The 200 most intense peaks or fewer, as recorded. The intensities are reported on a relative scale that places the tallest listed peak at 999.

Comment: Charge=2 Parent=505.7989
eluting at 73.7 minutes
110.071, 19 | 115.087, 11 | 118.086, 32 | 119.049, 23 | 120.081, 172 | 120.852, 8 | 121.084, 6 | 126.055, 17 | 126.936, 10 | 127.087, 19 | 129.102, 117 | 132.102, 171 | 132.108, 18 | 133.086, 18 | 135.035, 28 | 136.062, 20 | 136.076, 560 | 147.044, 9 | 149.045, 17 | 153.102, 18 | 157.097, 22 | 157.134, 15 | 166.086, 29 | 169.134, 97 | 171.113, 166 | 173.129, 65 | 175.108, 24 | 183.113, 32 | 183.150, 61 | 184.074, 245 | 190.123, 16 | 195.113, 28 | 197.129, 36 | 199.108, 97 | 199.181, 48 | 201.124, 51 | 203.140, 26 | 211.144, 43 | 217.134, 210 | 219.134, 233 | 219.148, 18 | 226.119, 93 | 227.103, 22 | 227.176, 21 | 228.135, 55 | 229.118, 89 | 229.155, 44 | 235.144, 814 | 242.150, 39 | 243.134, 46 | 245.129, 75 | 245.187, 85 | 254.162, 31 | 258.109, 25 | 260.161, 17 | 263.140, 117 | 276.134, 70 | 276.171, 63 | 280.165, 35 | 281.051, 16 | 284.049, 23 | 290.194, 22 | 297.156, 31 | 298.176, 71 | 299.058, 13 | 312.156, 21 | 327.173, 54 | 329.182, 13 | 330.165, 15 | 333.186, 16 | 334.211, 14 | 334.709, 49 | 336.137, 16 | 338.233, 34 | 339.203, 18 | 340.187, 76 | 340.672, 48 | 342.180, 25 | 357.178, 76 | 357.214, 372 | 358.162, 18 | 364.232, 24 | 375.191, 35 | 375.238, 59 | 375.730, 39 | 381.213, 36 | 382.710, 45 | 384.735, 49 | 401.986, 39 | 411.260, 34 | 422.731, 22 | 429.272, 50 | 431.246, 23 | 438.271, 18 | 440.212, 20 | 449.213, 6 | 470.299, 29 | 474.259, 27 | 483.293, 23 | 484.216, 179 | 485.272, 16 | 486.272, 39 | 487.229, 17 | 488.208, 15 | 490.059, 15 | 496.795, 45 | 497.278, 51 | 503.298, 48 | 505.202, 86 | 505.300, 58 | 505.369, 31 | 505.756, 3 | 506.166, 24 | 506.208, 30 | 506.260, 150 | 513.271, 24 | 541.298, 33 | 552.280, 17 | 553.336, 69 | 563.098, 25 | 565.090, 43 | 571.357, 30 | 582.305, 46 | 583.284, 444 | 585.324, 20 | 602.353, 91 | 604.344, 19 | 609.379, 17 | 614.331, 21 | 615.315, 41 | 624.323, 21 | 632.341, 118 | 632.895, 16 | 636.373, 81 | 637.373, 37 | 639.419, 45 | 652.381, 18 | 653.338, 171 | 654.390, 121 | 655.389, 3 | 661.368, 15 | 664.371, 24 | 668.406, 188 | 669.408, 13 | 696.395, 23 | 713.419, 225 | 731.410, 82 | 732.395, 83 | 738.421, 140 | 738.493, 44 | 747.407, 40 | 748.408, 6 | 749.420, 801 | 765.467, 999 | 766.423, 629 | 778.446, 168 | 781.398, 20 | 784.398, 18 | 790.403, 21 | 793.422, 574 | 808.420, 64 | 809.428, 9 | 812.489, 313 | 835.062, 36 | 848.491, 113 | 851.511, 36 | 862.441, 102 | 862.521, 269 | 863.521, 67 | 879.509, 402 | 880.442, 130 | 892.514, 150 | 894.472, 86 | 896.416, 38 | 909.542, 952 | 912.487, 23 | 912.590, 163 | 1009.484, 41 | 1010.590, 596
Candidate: TPVDKLPQL (confidence 0.99)
Modified residues: none; Molecular formula: C46H79N11O14; Calculated mass: 1009.5808 Da; Error: +2.4 ppm; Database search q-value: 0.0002; Source protein: Transcription initiation factor IIB (GTF2B, Q00403); Order not shown by the fragments: D4-K5
Fragment assignments: 132.102 y1 | 171.113 a2 | 199.108 b2 | 242.150 y2-H2O | 243.134 y2-NH3 | 260.161 y2 | 280.165 b3-H2O | 298.176 b3 | 312.156 internal-PVD | 339.203 y3-H2O | 340.187 y3-NH3 | 357.214 y3 | 431.246 b8-H2O(2+) | 470.299 y4 | 496.795 parent-H2O(2+) | 541.298 b5 | 553.336 internal-PVDKL | 636.373 b6-H2O | 637.373 b6-H2O M+1 | 696.395 y6-NH3 | 713.419 y6 | 812.489 y7 | 892.514 y8-NH3 | 909.542 y8 | 1010.590 parent

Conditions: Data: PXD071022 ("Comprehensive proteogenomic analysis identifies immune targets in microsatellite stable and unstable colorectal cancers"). Taxonomy: Homo sapiens. Conditions of this sample: material: primary tumor tissue (colon); clinical group: colorectal adenocarcinoma; extract: HLA class I peptides (W6/32 immunoprecipitation). Keep in mind that nobody digested this sample with a protease before measuring it. Spectra were acquired on Orbitrap Ascend.